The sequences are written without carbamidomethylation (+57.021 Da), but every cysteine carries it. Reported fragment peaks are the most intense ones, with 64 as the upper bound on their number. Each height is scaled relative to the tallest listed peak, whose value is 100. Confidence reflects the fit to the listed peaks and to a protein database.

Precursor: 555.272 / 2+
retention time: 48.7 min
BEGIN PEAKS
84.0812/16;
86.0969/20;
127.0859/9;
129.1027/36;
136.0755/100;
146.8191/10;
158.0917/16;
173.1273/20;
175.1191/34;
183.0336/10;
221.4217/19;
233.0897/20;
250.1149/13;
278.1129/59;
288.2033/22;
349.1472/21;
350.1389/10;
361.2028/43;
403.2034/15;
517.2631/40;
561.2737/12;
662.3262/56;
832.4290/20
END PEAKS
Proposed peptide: YNAVTAEWR (0.99)
Molecular formula: C50H72N14O15
Monoisotopic mass: 1108.5302 Da
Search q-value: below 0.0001
Precursor neutral mass: 1108.529 Da
Stretches of unproven order: Y1-N2, A6-E7
Ions assigned:
175.1191,y1
361.2028,y2
561.2737,y4
662.3262,y5
832.4290,y7
278.1129,b2
349.1472,b3
158.0917,y1-NH3
250.1149,a2
136.0755,imm Y

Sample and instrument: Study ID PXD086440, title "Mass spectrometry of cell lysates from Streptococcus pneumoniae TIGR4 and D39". The study's record names Streptococcus pneumoniae TIGR4 and Streptococcus pneumoniae D39. Sample conditions: strain: TIGR4; genotype: wild type; material: cell lysate; extract: size-exclusion fractions 4-5, >10 kDa, SDS-PAGE band. The protein sample was treated with trypsin for digestion. Instrument used: Q Exactive HF.